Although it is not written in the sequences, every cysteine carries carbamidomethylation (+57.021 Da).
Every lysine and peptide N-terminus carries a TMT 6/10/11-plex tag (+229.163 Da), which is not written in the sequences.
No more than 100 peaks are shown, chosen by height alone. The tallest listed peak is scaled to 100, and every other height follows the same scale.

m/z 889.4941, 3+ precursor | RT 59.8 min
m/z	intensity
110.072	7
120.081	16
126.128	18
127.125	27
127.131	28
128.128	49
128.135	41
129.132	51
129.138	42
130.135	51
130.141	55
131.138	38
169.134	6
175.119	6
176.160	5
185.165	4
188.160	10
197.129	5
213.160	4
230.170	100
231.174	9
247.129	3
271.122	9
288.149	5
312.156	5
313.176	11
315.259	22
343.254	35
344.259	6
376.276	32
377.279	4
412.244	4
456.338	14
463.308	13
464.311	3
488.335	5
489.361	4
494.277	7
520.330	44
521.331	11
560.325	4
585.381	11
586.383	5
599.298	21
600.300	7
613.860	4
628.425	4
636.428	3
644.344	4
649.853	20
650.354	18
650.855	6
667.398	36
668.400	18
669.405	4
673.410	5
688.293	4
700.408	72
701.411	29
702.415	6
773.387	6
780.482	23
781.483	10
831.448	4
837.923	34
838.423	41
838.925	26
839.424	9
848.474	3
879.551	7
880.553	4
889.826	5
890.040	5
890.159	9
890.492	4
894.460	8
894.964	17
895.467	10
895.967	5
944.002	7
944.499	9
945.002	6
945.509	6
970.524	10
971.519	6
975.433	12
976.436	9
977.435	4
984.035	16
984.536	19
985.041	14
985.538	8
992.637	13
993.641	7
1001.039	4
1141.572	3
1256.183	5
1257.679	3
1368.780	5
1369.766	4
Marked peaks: 376.276 is y1 +K, 463.308 is y2 +S, 520.330 is y3 +G, 667.398 is y4 +F, 780.482 is y5 +L, 879.551 is y6 +V, 992.637 is y7 +L, 1368.780 is y10 +NFD, 984.035 is y15^2+, 343.254 is b1 +I, 456.338 is b2 +L, 585.381 is b3 +E, 700.408 is b4 +D, 831.448 is b5 +M, 494.277 is b6^2+ +R, 649.853 is b9^2+ +PVD, 837.923 is b12^2+ +NFD, 894.460 is b13^2+ +L, 944.002 is b14^2+ +V, 970.524 is b6-17, 315.259 is a1, 169.134 is int(PV-28), 185.165 is int(LV-28), 197.129 is int(PV), 213.160 is int(LV), 288.149 is int(MR), 312.156 is int(PVD), 688.293 is int(PVDNFD), 120.081 is imm F, 230.170 is whole tag, 126.128 is reporter, 127.125 is reporter, 127.131 is reporter, 128.128 is reporter, 128.135 is reporter, 129.132 is reporter, 129.138 is reporter, 130.135 is reporter, 130.141 is reporter, 131.138 is reporter, 231.174 is whole tag iso1, 344.259 is b1 iso1, 377.279 is y1 iso1, 464.311 is y2 iso1, 521.331 is y3 iso1, 586.383 is b3 iso1, 650.354 is b9^2+ iso1, 650.855 is b9^2+ iso2, 668.400 is y4 iso1, 669.405 is y4 iso2, 701.411 is b4 iso1, 702.415 is b4 iso2, 781.483 is y5 iso1, 838.423 is b12^2+ iso1, 838.925 is b12^2+ iso2, 839.424 is b12^2+ iso3, 880.553 is y6 iso1, 894.964 is b13^2+ iso1, 895.467 is b13^2+ iso2, 895.967 is b13^2+ iso3, 944.499 is b14^2+ iso1, 945.002 is b14^2+ iso2, 945.509 is b14^2+ iso3, 971.519 is b6-17 iso1, 984.536 is y15^2+ iso1, 985.041 is y15^2+ iso2, 985.538 is y15^2+ iso3, 993.641 is y7 iso1
Proposed peptide: ILEDMRPVDNFDLVLFGSK
Confidence: 0.99
Mods: only the fixed ones; Calculated monoisotopic mass: 2665.4555 Da; Share of listed intensity explained: 87%; Source protein: Inter-alpha-trypsin inhibitor heavy chain H1 (Itih1, Q61702); Protein positions: 315-333; Species: Mus musculus; Order taken from the database: P7-D9, N10-D12

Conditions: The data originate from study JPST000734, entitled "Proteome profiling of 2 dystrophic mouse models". Sample origin: Mus musculus. Sample conditions: strain: C57BL/6 background; material: tibialis anterior muscle; health: mixed: healthy and Duchenne muscular dystrophy models; time: 16 weeks of age; multiplexed genotypes: wild type, mdx, mdx52 (3 mice each); fraction: IEF fraction 28. Protease: trypsin. The measurements used Q Exactive as the mass spectrometer and HCD for fragmentation.